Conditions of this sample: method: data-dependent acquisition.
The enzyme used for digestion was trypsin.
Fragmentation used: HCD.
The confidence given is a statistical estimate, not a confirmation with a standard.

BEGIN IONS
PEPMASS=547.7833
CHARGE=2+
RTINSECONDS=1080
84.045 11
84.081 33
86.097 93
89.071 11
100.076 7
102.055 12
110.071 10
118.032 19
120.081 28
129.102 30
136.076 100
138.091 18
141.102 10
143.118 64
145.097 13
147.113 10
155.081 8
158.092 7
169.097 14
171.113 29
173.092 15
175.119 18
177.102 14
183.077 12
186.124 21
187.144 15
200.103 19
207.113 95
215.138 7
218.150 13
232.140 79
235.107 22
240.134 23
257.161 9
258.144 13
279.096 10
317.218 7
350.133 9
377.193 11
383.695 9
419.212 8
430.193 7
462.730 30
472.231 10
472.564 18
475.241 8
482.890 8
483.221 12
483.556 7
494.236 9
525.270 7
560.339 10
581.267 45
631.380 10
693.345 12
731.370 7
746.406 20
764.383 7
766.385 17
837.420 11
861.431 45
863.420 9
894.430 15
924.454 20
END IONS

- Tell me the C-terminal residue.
  That is arginine (R).

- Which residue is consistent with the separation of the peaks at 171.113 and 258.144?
  The distance between the peaks is 87.031, which fits the residue mass of serine (S), 87.032.

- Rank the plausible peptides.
  GLSAK[+57.0215]SFDGR (prob. 90%)

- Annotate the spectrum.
  175.119 is y(1), 232.140 is y(2), 494.236 is y(4), 581.267 is y(5), 766.385 is y(6), 383.695 is y(6)^2, 837.420 is y(7), 419.212 is y(7)^2, 924.454 is y(8), 462.730 is y(8)^2, 171.113 is b(2), 258.144 is b(3), 863.420 is b(8), 158.092 is y(1)-NH3, 240.134 is b(3)-H2O, 731.370 is b(7)-NH3, 143.118 is a(2), 207.113 is internal SF-CO, 235.107 is internal SF, 257.161 is internal AK[+57.0215], 350.133 is internal SFD, 86.097 is imm L/I, 120.081 is imm F

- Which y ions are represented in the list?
  y1, y2, y4, y5, y6, y7 and y8.

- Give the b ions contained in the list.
  b2, b3 and b8.